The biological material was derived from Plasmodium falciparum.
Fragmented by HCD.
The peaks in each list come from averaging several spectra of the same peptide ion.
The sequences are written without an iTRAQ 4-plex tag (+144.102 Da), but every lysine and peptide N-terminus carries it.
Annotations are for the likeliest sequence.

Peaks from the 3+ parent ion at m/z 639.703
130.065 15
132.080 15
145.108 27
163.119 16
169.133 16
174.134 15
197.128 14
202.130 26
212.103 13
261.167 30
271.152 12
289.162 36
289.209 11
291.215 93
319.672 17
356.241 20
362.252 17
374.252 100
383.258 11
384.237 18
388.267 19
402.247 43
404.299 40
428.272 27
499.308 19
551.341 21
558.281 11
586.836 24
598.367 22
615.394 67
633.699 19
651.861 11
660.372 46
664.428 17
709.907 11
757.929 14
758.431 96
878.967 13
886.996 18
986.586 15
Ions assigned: 291.215 is y1 +K; 404.299 is y2 +L; 615.394 is y4 +PN; 986.586 is y7 +SQR; 586.836 is y8++ +W; 660.372 is y9++ +F; 709.907 is y10++ +V; 758.431 is y11++ +P; 202.130 is b1 +G; 289.162 is b2 +S; 402.247 is b3 +I; 598.367 is b5 +PV; 651.861 is b10++; 271.152 is b2-H2O; 384.237 is b3-H2O; 174.134 is a1; 261.167 is a2; 374.252 is a3; 633.699 is p-H2O+++; 169.133 is int. PV-CO; 197.128 is int. PV; 212.103 is int. PN; 558.281 is int. WSQR; 145.108 is cleaved tag
Peptide call: GSIPVFWSQRPNLK
Chance of being right: 0.99
Modifications: only the fixed ones
Elemental formula: C84[13C]6H141N23[15N]2O21
Calculated monoisotopic mass: 1916.0876 Da
Bond coverage: 10 of 13